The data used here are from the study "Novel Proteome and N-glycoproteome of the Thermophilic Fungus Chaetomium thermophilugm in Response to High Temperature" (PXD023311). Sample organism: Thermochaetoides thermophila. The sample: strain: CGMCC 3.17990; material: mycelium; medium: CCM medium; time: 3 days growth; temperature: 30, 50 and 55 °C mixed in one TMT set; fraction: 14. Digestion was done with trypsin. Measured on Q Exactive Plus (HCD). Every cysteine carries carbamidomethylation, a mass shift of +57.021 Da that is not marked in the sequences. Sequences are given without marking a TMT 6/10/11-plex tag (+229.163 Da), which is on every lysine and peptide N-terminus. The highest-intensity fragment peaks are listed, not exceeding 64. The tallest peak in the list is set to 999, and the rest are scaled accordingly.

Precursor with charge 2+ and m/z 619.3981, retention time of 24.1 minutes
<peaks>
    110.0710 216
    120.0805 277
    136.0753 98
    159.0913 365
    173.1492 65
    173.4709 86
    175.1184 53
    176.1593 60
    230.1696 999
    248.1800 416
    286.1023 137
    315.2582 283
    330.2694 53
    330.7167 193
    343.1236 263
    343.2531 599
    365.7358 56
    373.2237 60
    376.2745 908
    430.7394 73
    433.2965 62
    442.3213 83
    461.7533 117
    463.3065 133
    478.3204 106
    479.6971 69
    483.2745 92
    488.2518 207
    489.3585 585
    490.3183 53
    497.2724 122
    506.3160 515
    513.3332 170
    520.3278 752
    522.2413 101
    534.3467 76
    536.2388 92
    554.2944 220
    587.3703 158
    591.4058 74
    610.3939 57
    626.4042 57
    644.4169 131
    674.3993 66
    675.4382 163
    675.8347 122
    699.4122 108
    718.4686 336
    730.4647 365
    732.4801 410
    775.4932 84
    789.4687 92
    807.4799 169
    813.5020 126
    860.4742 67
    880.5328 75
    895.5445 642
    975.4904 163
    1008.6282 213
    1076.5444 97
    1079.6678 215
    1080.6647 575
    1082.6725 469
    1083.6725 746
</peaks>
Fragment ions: 376.2745 (y1); 463.3065 (y2); 520.3278 (y3); 732.4801 (y5); 895.5445 (y6); 343.2531 (b1); 506.3160 (b2); 718.4686 (b4); 775.4932 (b5); 315.2582 (a1); 478.3204 (a2); 591.4058 (a3); 610.3939 (precursor-H2O++); 136.0753 (imm. Y); 230.1696 (cleaved tag)
Best hit: LYLVGSK - 0.95
PTMs: only the fixed ones; Formula: C53[13C]8H102N10[15N]2O14; Bond coverage: 5 of 6; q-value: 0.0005; Source protein: Uncharacterized protein (CTHT_0028790, G0S7T9); Organism: Chaetomium thermophilum; Observed mass: 1236.782 Da; Residues the ladder does not order: L3-V4